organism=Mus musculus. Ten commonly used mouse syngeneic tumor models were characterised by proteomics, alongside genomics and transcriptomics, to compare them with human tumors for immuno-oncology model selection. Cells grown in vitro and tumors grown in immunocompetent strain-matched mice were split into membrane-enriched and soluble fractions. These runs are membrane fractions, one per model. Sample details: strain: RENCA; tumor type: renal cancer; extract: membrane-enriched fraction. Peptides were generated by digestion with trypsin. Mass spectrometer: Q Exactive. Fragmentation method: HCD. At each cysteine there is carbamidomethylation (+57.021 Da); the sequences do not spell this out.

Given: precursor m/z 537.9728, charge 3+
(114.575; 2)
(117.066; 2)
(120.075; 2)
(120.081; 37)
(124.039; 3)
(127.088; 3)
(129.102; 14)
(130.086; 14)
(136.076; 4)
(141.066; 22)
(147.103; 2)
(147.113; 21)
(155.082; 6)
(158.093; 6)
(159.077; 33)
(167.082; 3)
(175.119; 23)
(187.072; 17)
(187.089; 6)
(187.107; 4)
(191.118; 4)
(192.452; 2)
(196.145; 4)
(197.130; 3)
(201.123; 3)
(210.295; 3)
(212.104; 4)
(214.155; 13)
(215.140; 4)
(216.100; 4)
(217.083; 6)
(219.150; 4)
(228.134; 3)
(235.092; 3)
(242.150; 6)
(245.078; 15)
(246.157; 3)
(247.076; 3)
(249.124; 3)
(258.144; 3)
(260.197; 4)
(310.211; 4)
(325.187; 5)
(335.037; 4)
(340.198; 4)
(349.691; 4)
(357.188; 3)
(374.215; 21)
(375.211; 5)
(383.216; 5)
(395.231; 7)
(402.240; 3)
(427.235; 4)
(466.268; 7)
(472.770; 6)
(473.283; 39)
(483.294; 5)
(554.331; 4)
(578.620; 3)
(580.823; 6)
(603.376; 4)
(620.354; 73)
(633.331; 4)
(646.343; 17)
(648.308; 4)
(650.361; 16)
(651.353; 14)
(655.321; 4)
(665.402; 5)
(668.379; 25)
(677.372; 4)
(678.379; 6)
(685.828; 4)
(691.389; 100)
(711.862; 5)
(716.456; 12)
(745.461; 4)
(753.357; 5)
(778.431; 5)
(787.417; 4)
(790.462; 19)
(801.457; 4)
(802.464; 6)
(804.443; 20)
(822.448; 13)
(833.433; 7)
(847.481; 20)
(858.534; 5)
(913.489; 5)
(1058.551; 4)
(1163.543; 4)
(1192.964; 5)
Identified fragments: 175.119 y1 +R | 246.157 y2 +A | 374.215 y3 +Q | 473.283 y4 +V | 620.354 y5 +F | 691.389 y6 +A | 790.462 y7 +V | 847.481 y8 +G | 472.770 y9^2+ +P | 242.150 b2 +QL | 483.294 b5 +LGA | 554.331 b6 +A | 668.379 b8 +GG | 822.448 b10 +PG | 158.093 y1-NH3 | 357.188 y3-NH3 | 677.372 y15-NH3^2+ | 395.231 b4-NH3 | 466.268 b5-NH3 | 650.361 b8-H2O | 651.353 b8-NH3 | 804.443 b10-H2O | 214.155 a2 | 127.088 int(GP-CO) | 155.082 int(GP) | 212.104 int(GGP) | 228.134 int(VQ) | 325.187 int(PGVA) | 120.081 F immonium
First choice: QLLGAAGGPGVAFVQAR, firm, 99%
Modified residues: none
Elemental formula: C72H118N22O20
Stretches of unproven order: Q1-L2, L3-A5